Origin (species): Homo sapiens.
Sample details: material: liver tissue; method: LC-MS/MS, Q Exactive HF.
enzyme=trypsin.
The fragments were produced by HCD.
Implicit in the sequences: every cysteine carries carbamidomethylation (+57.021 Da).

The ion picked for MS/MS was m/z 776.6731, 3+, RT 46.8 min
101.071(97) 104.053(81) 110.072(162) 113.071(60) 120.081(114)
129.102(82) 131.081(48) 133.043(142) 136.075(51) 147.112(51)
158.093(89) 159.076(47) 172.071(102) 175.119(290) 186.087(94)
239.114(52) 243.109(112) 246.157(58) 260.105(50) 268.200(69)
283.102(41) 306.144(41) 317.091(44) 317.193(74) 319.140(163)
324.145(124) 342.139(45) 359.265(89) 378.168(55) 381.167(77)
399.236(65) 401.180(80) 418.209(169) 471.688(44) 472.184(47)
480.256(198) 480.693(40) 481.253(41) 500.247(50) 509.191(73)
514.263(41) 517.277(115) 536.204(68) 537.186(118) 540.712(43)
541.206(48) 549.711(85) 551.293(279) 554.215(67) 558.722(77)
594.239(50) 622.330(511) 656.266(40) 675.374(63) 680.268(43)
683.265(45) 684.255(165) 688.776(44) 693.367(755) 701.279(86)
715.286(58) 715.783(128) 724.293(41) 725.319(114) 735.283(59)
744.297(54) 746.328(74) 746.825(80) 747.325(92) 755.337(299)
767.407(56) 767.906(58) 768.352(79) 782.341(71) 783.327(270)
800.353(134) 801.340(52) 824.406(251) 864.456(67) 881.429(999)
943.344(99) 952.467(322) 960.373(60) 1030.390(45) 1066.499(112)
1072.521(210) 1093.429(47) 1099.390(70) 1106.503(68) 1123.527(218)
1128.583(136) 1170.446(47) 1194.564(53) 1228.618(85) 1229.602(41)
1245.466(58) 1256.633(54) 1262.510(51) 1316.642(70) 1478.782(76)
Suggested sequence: QGCAHFVCSSAGNAGMAAAYAAR
Conf.: very strong, 99%
Next best: none
Modified residues: only the fixed ones | Chemical formula: C95H146N32O31S3 | Theoretical neutral mass: 2326.9994 Da | Mass error: -0.8 ppm | Source protein: L-serine dehydratase/L-threonine deaminase (SDS, P20132) | Position in protein: 55-77 | Protein's organism: Homo sapiens | Neutral mass: 2326.997 Da
Assigned peaks: {"101.07": "a(1)", "104.05": "immonium M", "110.07": "immonium H", "120.08": "immonium F", "131.08": "int. SA-CO", "133.04": "immonium C(cam)", "136.08": "immonium Y", "158.09": "a(2)", "159.08": "int. SA", "172.07": "int. GN", "175.12": "y(1)", "186.09": "b(2)", "243.11": "int. AGN", "246.16": "y(2)", "260.11": "int. VC", "306.14": "int. AAY", "317.19": "y(3)", "342.14": "b(6)-H2O++", "471.69": "b(8)-H2O++", "472.18": "b(8)-NH3++", "480.26": "y(4)", "480.69": "b(8)++", "536.20": "b(5)-H2O", "537.19": "b(5)-NH3", "551.29": "y(5)", "554.22": "b(5)", "558.72": "b(10)-H2O++", "594.24": "b(11)-H2O++", "622.33": "y(6)", "680.27": "b(13)-NH3++", "683.27": "b(6)-H2O", "684.26": "b(6)-NH3", "688.78": "b(13)++", "693.37": "y(7)", "701.28": "b(6)", "715.29": "b(14)-H2O++", "715.78": "b(14)-NH3++", "724.29": "b(14)++", "744.30": "b(15)-NH3++", "782.34": "b(7)-H2O", "783.33": "b(7)-NH3", "800.35": "b(7)", "824.41": "y(8)", "881.43": "y(9)", "943.34": "b(8)-NH3", "952.47": "y(10)", "960.37": "b(8)", "1030.39": "b(9)-NH3", "1066.50": "y(11)", "1106.50": "y(12)-NH3", "1123.53": "y(12)", "1194.56": "y(13)", "1245.47": "b(12)-NH3", "1262.51": "b(12)"}